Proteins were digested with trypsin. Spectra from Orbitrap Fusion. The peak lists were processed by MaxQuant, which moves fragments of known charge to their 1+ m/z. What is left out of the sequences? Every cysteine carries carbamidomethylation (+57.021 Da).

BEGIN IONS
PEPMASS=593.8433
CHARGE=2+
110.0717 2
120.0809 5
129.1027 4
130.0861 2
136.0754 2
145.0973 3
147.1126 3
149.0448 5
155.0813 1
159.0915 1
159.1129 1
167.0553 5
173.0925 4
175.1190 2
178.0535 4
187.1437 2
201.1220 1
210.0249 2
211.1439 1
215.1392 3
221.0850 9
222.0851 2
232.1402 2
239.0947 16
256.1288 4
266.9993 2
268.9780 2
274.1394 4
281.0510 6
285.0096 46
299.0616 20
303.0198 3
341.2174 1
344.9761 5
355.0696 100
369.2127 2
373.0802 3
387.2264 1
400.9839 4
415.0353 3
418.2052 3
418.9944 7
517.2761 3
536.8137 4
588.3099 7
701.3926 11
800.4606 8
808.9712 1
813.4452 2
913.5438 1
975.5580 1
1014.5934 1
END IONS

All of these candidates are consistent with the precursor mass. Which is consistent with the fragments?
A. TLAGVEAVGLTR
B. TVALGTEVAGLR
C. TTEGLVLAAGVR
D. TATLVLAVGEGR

Answer: D
Count of matched b and y ions: 2 for A, 2 for B, 1 for C and 12 for D.

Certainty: secure, 99%
Ions assigned: 701.3926 is y7, 800.4606 is y8, 588.3099 is y6, 256.1288 is b3-H2O, 173.0925 is b2, 274.1394 is b3, 418.2052 is y4, 145.0973 is a2, 517.2761 is y5, 232.1402 is y2, 369.2127 is b4-H2O, 175.1190 is y1, 913.5438 is y9, 155.0813 is b2-H2O, 387.2264 is b4, 1014.5934 is y10